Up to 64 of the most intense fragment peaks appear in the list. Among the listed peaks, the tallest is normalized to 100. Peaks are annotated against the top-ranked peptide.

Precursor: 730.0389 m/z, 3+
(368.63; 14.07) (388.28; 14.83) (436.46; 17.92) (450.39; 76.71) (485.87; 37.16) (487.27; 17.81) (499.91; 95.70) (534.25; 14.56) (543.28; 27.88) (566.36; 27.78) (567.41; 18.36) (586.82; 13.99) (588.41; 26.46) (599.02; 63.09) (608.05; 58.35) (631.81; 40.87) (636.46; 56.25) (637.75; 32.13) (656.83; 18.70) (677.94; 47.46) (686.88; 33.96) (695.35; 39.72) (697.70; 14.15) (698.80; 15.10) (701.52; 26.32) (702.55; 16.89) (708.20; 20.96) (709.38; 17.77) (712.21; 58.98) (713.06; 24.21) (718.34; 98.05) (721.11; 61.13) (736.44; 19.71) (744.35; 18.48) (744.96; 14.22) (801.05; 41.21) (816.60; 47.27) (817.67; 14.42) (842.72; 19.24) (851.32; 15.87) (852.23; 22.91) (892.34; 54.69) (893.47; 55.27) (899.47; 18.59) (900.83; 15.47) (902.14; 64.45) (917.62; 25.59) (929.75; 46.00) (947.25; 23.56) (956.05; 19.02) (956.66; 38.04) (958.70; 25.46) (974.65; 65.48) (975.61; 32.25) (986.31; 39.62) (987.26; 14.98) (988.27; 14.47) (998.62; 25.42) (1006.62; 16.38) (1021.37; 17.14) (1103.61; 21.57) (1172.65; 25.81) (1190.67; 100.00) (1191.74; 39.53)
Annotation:
388.28 y4
487.27 y5
588.41 y6
701.52 y7
816.60 y8
917.62 y9
974.65 y10
1103.61 y11
1190.67 y12
852.23 y16++
956.05 y18++
637.75 y18+++
736.44 b6
368.63 b6++
899.47 b7
450.39 b7++
998.62 b8
499.91 b8++
608.05 b10++
636.46 b11++
686.88 b12++
744.35 b13++
801.05 b14++
900.83 b16++
929.75 b17++
986.31 b18++
543.28 b9++ or y11-H2O++
817.67 y8 iso1
975.61 y10 iso1
1191.74 y12 iso1
Candidate sequences:
  NYHALHYVSEGTDLTVGLAK - near certain
Modifications: none
Theoretical neutral mass: 2187.0960 Da
Share of listed intensity explained: 51%
Bond coverage: 15 of 19
Taxon: Staphylococcus aureus

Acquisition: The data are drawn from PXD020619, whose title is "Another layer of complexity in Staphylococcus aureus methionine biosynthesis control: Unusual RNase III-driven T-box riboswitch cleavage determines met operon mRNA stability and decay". In terms of species, the sample is from Staphylococcus aureus subsp. aureus str. Newman. Sample details: strain: Newman; material: cells; medium: chemically defined medium without methionine; treatment: methionine addition after methionine deprivation; dose: 10 mM methionine; time: 60 min after methionine addition; method: Orbitrap Elite, label-free. The protease here was trypsin. For these spectra the fragmentation method was CID. Expect fragment mass errors of up to 0.5 m/z.